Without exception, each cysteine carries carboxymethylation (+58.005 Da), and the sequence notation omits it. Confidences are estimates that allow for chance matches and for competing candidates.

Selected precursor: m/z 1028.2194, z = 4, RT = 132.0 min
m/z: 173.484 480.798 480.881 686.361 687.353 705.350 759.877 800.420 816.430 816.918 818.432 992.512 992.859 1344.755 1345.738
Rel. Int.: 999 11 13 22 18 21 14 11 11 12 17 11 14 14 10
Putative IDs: unidentified
Observed mass: 4108.848 Da

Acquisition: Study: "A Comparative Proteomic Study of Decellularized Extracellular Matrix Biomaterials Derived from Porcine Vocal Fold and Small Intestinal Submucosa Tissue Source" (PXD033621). The sample material stems from Sus scrofa. Sample conditions: material: vocal fold; treatment: native (not decellularized). The peptides result from digestion with trypsin. The data come from Orbitrap Fusion.